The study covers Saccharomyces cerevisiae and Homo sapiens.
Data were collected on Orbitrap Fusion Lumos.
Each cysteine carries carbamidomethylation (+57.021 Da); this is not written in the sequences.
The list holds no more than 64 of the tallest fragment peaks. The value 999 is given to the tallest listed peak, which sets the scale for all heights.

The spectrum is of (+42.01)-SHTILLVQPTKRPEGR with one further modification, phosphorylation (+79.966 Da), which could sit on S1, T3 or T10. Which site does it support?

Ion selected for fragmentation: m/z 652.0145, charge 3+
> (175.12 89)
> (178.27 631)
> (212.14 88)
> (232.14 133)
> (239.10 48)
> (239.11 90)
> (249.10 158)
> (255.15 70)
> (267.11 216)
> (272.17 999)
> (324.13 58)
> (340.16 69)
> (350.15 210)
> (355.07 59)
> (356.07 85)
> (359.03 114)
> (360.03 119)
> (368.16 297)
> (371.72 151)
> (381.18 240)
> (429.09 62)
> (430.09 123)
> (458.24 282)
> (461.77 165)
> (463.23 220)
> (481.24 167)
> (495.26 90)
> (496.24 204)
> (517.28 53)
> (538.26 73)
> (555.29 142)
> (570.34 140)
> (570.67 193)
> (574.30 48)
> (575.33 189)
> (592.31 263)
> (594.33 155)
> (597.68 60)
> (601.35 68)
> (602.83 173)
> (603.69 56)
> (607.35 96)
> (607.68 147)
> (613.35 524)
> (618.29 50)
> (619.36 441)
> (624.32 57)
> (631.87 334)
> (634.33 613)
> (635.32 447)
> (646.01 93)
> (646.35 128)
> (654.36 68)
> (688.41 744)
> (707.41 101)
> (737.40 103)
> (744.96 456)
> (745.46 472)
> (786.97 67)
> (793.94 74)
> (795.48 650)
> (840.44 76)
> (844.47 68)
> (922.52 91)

The site of modification is T10; the peptide is (+42.01)-SHTILLVQPT(+79.97)KRPEGR. The signal assigned to b3 at 368.16, b4 at 481.24 and b5 at 594.33 is compatible with T10 and not with T3. The site that agrees with b2 at 267.11, b3 at 368.16 and b4 at 481.24 is T10 and not S1.

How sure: 99%
Marked peaks:
175.12 y1
232.14 y2
239.11 a2
249.10 b2-H2O
267.11 b2
340.16 a3
350.15 b3-H2O
368.16 b3
371.72 y6²⁺
458.24 y4
461.77 y8-H3PO4²⁺
463.23 b4-H2O
481.24 b4
575.33 y10-H3PO4²⁺
594.33 b5
619.36 p-H3PO4³⁺
624.32 y10²⁺
631.87 y11-H3PO4²⁺
646.01 p-H2O³⁺
646.35 p-NH3³⁺
688.41 y12-H3PO4²⁺
707.41 b6
737.40 y12²⁺
744.96 y13-H3PO4²⁺
745.46 y13-H3PO4²⁺ isotope
793.94 y13²⁺
795.48 y14-H3PO4²⁺
844.47 y14²⁺
922.52 y8-H3PO4